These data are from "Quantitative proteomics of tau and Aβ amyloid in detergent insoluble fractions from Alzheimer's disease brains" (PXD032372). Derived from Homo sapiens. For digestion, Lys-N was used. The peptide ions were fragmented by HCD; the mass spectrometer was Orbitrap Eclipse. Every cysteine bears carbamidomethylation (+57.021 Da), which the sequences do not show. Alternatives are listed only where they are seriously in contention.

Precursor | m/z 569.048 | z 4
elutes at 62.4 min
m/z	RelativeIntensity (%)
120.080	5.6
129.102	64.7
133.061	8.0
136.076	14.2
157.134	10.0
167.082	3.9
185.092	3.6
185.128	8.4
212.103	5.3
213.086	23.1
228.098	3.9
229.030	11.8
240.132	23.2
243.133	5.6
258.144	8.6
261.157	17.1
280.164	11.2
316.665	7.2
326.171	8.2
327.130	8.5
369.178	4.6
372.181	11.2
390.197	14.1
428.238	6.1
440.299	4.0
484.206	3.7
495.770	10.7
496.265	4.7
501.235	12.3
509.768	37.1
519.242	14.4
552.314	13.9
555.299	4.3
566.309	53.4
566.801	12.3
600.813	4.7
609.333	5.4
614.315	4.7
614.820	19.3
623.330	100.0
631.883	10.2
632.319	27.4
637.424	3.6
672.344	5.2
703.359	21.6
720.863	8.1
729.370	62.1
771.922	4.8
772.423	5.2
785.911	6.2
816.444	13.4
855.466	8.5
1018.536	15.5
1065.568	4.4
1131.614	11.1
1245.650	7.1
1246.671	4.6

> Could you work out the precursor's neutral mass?
Taking the proton mass 1.00728 off the m/z and then multiplying by 4 gives 2272.163 Da.

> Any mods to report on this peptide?
No, there is none to report.

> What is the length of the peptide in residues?
Length: 19 residues.

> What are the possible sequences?
KEQERLAYINPDLALEEKN 0.99

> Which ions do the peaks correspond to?
133.061,y1
136.076,immonium Y
157.134,int. LA-28
185.092,b3-17^2
185.128,int. LA
212.103,int. NP
213.086,int. PD
240.132,b2-18
243.133,int. LE
258.144,b2
261.157,y2
316.665,y5^2
326.171,int. PDL
327.130,int. NPD
369.178,b3-17
390.197,y3
428.238,b7^2
509.768,b8^2
519.242,y4
566.309,b9^2
614.315,y5-18
614.820,b10-17^2
623.330,b10^2
632.319,y5
703.359,y6
720.863,b12-17^2
729.370,b12^2
785.911,b13^2
816.444,y7
855.466,b7
1018.536,b8
1131.614,b9
1245.650,b10

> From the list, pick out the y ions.
y1, y2, y3, y4, y5, y6 and y7.

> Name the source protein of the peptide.
Stress-induced-phosphoprotein 1 (STIP1, P31948), residues 347 to 365.